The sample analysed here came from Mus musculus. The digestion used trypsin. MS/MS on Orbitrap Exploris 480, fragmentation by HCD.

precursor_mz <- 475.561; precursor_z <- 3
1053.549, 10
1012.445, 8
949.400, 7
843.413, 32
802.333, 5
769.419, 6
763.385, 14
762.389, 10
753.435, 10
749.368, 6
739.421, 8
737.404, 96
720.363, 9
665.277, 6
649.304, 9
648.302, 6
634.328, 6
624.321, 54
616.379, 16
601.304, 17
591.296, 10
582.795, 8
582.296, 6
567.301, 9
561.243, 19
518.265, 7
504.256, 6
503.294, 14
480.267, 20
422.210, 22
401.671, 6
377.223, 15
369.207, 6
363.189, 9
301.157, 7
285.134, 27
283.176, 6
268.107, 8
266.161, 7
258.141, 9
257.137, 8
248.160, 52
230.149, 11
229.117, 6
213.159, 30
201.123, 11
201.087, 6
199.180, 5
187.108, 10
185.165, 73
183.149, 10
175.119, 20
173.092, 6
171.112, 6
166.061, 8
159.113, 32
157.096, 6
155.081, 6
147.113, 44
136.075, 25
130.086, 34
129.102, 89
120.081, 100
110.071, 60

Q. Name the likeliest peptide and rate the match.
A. FHKYEEDLDTK [0.99]

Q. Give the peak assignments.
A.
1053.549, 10 [unknown]
1012.445, 8 [y8]
949.400, 7 [b7]
843.413, 32 [unknown]
802.333, 5 [unknown]
769.419, 6 [unknown]
763.385, 14 [unknown]
762.389, 10 [unknown]
753.435, 10 [unknown]
749.368, 6 [unknown]
739.421, 8 [unknown]
737.404, 96 [unknown]
720.363, 9 [unknown]
665.277, 6 [unknown]
649.304, 9 [unknown]
648.302, 6 [unknown]
634.328, 6 [unknown]
624.321, 54 [unknown]
616.379, 16 [unknown]
601.304, 17 [unknown]
591.296, 10 [y5]
582.795, 8 [unknown]
582.296, 6 [unknown]
567.301, 9 [unknown]
561.243, 19 [unknown]
518.265, 7 [unknown]
504.256, 6 [unknown]
503.294, 14 [unknown]
480.267, 20 [unknown]
422.210, 22 [unknown]
401.671, 6 [unknown]
377.223, 15 [unknown]
369.207, 6 [unknown]
363.189, 9 [y3]
301.157, 7 [unknown]
285.134, 27 [b2]
283.176, 6 [unknown]
268.107, 8 [unknown]
266.161, 7 [unknown]
258.141, 9 [unknown]
257.137, 8 [a2]
248.160, 52 [y2]
230.149, 11 [y2-H2O]
229.117, 6 [unknown]
213.159, 30 [unknown]
201.123, 11 [unknown]
201.087, 6 [unknown]
199.180, 5 [unknown]
187.108, 10 [unknown]
185.165, 73 [unknown]
183.149, 10 [unknown]
175.119, 20 [unknown]
173.092, 6 [y3-H2O++]
171.112, 6 [unknown]
166.061, 8 [unknown]
159.113, 32 [unknown]
157.096, 6 [unknown]
155.081, 6 [unknown]
147.113, 44 [y1]
136.075, 25 [imm Y]
130.086, 34 [y1-NH3]
129.102, 89 [y1-H2O]
120.081, 100 [imm F]
110.071, 60 [imm H]
Another precursor seems to contribute: VILGSPAHR, charge 2, m/z 475.28; its peaks: y1 175.119, b2 213.159, y4 480.267, y5 567.301, y6 624.321, y7 737.404